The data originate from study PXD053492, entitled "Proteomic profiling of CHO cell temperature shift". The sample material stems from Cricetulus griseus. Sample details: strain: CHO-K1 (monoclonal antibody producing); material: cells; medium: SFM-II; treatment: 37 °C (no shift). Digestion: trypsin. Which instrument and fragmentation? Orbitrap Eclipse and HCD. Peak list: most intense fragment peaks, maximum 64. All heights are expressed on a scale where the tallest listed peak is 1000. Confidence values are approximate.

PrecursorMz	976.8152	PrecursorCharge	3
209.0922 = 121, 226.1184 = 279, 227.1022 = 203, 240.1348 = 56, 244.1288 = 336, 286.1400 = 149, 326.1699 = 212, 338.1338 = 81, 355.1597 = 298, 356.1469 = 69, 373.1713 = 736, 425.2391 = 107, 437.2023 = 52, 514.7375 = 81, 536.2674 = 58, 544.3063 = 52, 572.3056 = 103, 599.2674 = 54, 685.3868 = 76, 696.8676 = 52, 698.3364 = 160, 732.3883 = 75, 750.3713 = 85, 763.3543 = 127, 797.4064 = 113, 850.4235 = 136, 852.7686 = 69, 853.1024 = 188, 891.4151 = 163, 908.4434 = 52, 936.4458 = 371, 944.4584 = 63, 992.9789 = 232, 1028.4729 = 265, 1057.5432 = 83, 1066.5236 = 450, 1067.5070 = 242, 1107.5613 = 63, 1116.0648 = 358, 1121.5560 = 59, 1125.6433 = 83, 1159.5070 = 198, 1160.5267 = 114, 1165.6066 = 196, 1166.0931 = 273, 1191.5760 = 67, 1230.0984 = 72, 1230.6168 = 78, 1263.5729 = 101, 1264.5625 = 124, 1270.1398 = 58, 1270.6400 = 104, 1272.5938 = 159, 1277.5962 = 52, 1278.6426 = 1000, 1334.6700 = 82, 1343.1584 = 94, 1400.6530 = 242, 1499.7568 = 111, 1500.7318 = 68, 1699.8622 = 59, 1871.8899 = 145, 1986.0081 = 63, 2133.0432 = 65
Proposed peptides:
#1 DKEPEVVFIGDSLVQLMHQC[Carbamidomethyl]EIWR, very strong
PTMs: carbamidomethylation on C20
Precursor error: -2.5 ppm
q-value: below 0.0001
Measured neutral mass: 2927.424 Da
Order taken from the database: D1-K2, G10-D11, S12-L13, C20-R24
Peak identities: 226.1184: b2-18, 227.1022: b2-17, 244.1288: b2, 286.1400: int(IGD), 326.1699: int(PEV), 355.1597: b3-18, 356.1469: b3-17, 373.1713: b3, 425.2391: int(PEVV), 437.2023: y6-18^2, 514.7375: y7^2, 572.3056: int(PEVVF), 599.2674: b5, 685.3868: int(PEVVFI), 698.3364: b6, 750.3713: y11^2, 763.3543: y5, 797.4064: b7, 850.4235: y13^2, 891.4151: y6, 936.4458: y15^2, 944.4584: b8, 992.9789: y16^2, 1028.4729: y7, 1057.5432: b9, 1066.5236: y17^2, 1116.0648: y18^2, 1159.5070: y8, 1165.6066: y19^2, 1230.0984: y20^2, 1270.1398: y21-17^2, 1270.6400: y21-17^2+i, 1272.5938: y9, 1278.6426: y21^2, 1343.1584: y22^2, 1400.6530: y10, 1699.8622: y13, 1871.8899: y15